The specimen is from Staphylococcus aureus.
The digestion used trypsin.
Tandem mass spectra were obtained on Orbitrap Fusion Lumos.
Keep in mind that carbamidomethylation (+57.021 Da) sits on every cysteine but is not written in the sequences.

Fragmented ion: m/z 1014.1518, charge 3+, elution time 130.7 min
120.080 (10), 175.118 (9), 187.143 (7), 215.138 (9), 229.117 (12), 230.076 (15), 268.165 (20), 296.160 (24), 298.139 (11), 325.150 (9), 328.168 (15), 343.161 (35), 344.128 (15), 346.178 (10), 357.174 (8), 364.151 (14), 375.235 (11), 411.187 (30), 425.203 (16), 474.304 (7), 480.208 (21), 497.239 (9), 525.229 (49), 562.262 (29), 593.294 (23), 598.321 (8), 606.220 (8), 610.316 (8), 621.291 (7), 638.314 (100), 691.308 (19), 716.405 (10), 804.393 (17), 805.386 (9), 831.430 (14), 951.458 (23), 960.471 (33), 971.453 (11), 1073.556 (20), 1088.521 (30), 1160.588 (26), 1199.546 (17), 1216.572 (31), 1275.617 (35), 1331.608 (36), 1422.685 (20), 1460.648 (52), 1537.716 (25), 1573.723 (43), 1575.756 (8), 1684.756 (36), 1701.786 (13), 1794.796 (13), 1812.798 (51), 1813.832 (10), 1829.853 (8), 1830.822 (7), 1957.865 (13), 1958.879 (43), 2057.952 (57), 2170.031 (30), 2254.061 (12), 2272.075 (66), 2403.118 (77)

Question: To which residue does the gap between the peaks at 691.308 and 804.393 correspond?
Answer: Spacing 113.085 -> leucine or isoleucine (L/I), residue mass 113.084.

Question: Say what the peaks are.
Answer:
mz,ion
425.20,y3
562.26,y4
691.31,y5
804.39,y6
951.46,y7
1088.52,y8
1216.57,y9
1331.61,y10
1460.65,y11
1573.72,y12
1701.79,y13
1829.85,y14
1958.88,y15
2057.95,y16
2272.08,y18
2403.12,y19
296.16,b3
411.19,b4
525.23,b5
638.31,b6
1199.55,y9-NH3
1684.76,y13-NH3
1812.80,y14-NH3
2254.06,y18-H2O
621.29,b6-NH3
268.17,a3
610.32,a6
187.14,int. TI-CO
215.14,int. TI
229.12,int. ID
230.08,int. DN
328.17,int. IMT-H2O
343.16,int. IDN
346.18,int. IMT
357.17,int. VEQ
120.08,imm. F

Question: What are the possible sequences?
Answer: (-17.03)-QAIDNIMTIVEQQLEDQHFLEHYDK, almost certain, 99%